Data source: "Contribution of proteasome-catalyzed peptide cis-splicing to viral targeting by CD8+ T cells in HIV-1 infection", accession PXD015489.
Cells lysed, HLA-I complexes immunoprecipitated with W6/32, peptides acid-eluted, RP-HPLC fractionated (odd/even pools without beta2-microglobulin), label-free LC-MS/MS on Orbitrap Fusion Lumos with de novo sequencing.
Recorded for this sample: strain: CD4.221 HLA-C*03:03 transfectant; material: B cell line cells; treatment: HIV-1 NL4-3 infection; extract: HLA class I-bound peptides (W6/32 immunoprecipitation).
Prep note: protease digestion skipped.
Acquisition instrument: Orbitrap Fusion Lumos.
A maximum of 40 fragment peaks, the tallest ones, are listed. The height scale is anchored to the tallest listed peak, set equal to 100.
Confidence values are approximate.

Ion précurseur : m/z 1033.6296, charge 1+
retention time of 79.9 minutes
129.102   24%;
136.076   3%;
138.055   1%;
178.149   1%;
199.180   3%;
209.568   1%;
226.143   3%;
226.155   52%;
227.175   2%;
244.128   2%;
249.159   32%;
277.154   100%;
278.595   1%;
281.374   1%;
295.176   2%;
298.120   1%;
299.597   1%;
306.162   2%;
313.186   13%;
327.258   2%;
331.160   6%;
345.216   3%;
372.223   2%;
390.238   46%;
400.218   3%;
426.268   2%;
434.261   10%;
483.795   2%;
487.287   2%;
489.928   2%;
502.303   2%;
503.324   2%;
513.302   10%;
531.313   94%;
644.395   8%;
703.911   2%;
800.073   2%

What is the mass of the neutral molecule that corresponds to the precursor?
It comes to 1032.622 Da, via (m/z − 1.00728) × 1.

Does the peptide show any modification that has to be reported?
The answer is no.

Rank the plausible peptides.
YIIIPKSSL, 0.99

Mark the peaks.
136.076,immonium Y
199.180,int. II-CO
226.155,int. PK
227.175,int. II
249.159,a_2
277.154,b_2
295.176,int. PKS-H2O
306.162,y_3
313.186,int. PKS
390.238,b_3
400.218,int. PKSS
426.268,int. IPKS
434.261,y_4
503.324,b_4
513.302,y_5-H2O
531.313,y_5
644.395,y_6

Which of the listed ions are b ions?
b2, b3 and b4.

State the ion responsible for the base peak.
The peak at m/z 277.154 is the ion b_2, which here means the first 2 residues (YI), charge 1+.